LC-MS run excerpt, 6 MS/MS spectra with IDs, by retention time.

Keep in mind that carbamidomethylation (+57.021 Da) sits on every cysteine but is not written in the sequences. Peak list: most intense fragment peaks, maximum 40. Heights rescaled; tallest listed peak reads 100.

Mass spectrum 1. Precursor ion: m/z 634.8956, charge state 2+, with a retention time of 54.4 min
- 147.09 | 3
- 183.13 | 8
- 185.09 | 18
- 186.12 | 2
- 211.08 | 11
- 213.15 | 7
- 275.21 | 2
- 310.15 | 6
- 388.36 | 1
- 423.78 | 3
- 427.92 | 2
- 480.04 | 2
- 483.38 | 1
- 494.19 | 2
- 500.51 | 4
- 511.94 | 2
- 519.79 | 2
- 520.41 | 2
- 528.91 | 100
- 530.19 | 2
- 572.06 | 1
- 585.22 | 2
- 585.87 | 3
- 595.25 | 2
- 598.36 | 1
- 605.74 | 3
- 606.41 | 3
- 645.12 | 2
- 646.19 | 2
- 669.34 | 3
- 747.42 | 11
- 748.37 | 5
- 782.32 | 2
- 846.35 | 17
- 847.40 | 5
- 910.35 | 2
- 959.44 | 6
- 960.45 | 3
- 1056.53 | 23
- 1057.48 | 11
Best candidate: VLPLVTEEIKK, probability 99%
Mass error: +1.2 ppm
Matched intensity: 79%
Observed mass: 1267.777 Da
Annotation: y1 (147.09), y2 (275.21), y5 (646.19), y6 (747.42), y7 (846.35), y7^2+ (423.78), y8 (959.44), y9 (1056.53), y9^2+ (528.91), b2 (213.15), b3 (310.15), y9-H2O^2+ (519.79), b6-NH3 (606.41), a2 (185.09), y6 13C (748.37), y7 13C (847.40), y8 13C (960.45), y9 13C (1057.48)

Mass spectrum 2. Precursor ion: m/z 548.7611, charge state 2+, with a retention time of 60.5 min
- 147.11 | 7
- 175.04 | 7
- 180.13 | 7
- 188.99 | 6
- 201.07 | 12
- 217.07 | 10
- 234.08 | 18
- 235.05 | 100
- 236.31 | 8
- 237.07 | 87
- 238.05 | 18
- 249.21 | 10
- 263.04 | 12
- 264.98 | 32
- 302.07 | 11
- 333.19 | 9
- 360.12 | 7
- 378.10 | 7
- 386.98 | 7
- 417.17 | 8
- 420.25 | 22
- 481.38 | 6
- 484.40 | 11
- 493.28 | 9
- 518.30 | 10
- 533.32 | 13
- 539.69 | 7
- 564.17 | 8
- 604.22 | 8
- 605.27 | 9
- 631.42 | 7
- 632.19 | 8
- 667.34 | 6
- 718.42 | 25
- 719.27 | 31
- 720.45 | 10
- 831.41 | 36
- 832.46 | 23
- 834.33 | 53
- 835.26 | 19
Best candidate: DFDDAISVSK, probability 99%
Mass error: -0.7 ppm
Matched intensity: 50%
Observed mass: 1095.508 Da
Annotation: y1 (147.11), y2 (234.08), y3 (333.19), y4 (420.25), y5 (533.32), y6 (604.22), y7 (719.27), y8 (834.33), b2 (263.04), b3 (378.10), b4 (493.28), b5 (564.17), y2-NH3 (217.07), b3-H2O (360.12), a2 (235.05), prec-H2O^2+ (539.69), y7 13C (720.45), y8 13C (835.26)

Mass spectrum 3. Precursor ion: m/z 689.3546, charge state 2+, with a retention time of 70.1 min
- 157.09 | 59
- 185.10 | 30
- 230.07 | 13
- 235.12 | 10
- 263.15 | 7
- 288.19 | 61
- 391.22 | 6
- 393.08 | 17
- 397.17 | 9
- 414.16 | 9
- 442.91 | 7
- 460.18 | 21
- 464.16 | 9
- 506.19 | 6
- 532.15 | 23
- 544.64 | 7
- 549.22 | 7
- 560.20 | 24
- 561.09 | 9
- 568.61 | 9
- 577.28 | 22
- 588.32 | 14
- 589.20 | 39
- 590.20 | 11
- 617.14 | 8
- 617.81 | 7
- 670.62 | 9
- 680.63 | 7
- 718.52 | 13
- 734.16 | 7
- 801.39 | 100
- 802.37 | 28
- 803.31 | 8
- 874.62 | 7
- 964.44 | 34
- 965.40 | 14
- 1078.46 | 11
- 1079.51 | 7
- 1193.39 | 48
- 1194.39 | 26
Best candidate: AIDNYLVEGDLR, probability 99%
Mass error: +0.8 ppm
Matched intensity: 76%
Observed mass: 1376.695 Da
Annotation: y2 (288.19), y4 (460.18), y5 (589.20), y7 (801.39), y8 (964.44), y9 (1078.46), y10 (1193.39), b2 (185.10), b4 (414.16), b5 (577.28), y10-H2O^2+ (588.32), b4-NH3 (397.17), b5-NH3 (560.20), a2 (157.09), a5 (549.22), b5-NH3 13C (561.09), y5 13C (590.20), y7 13C (802.37), y8 13C (965.40), y9 13C (1079.51), y10 13C (1194.39)

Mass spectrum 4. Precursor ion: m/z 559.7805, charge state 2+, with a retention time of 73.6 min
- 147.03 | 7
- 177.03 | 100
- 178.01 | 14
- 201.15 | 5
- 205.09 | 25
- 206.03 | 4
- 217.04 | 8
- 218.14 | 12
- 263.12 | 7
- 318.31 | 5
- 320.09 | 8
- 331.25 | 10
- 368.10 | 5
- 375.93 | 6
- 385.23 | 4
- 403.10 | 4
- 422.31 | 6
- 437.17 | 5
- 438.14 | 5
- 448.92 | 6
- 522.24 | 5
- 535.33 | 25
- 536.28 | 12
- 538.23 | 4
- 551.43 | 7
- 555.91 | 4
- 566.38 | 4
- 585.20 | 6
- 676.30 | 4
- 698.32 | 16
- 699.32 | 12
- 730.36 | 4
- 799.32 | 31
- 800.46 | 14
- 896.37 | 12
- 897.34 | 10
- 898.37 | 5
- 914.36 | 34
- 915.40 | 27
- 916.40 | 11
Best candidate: GFDTYGFLAK, probability 99%
Mass error: +1.8 ppm
Matched intensity: 63%
Observed mass: 1117.546 Da
Annotation: y1 (147.03), y2 (218.14), y3 (331.25), y5 (535.33), y6 (698.32), y7 (799.32), y8 (914.36), b2 (205.09), b3 (320.09), y2-NH3 (201.15), y8-H2O (896.37), y9-H2O^2+ (522.24), b4-H2O (403.10), a2 (177.03), y7 13C (800.46)

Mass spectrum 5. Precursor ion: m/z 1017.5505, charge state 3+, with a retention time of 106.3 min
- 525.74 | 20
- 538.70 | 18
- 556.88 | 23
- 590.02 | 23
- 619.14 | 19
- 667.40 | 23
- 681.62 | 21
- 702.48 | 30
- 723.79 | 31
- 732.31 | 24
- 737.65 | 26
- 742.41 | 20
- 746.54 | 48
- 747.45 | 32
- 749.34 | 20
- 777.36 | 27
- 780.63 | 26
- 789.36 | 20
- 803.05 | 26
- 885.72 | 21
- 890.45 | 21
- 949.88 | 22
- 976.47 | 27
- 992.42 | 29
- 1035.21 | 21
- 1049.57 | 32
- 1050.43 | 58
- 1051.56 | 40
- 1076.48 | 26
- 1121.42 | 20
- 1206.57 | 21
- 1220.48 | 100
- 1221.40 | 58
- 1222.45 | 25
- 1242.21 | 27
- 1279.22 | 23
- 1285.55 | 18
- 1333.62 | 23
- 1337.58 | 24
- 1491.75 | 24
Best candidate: IAEAINHLLTENDGLILGICNGFQALIK, probability 90%
Mass error: +0.9 ppm
Matched intensity: 54%
Observed mass: 3049.630 Da
Annotation: y8 (890.45), y9 (1050.43), y9^2+ (525.74), y11 (1220.48), y12 (1333.62), y12^2+ (667.40), y13^2+ (723.79), y14^2+ (780.63), b7 (749.34), b10 (1076.48), b10^2+ (538.70), b14 (1491.75), b14^2+ (746.54), b15^2+ (803.05), b7-NH3 (732.31), b19-NH3^2+ or b19-H2O^2+ (992.42), y9 13C (1051.56), y11 13C (1221.40)

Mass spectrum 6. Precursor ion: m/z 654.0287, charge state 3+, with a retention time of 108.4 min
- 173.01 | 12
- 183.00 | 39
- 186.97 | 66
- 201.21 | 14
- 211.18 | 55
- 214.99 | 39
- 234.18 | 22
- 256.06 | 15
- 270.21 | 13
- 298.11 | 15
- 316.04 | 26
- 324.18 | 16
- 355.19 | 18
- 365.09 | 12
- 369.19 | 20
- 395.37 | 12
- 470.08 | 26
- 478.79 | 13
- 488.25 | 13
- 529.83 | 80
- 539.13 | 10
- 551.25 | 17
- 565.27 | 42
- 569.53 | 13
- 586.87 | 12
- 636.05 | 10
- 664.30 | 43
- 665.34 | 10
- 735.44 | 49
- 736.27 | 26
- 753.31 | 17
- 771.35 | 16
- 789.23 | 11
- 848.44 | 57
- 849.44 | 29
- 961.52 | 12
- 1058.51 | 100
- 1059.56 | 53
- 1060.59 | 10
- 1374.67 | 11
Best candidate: DVTATVDSIPLIAVSIMSK, probability 99%
Mass error: +2.3 ppm
Matched intensity: 76%
Observed mass: 1959.064 Da
Annotation: y2 (234.18), y3 (365.09), y3^2+ (183.00), y5 (565.27), y6 (664.30), y7 (735.44), y8 (848.44), y9 (961.52), y10 (1058.51), y10^2+ (529.83), b2 (214.99), b3 (316.04), b5 (488.25), b8 (789.23), b8^2+ (395.37), b3-H2O (298.11), b4-H2O (369.19), b5-H2O (470.08), b8-H2O (771.35), a2 (186.97), y6 13C (665.34), y7 13C (736.27), y8 13C (849.44), y10 13C (1059.56)

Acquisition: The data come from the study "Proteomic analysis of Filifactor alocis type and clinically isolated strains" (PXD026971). The sample analysed here came from Filifactor alocis. Experimental condition: material: cells; medium: fastidious anaerobe agar; time: 3 days; extract: tryptic digest (PreOmics iST). The peptides come from proteins digested with trypsin. Spectra were recorded on Orbitrap Fusion using HCD fragmentation. Fragment tolerance: 0.5 m/z.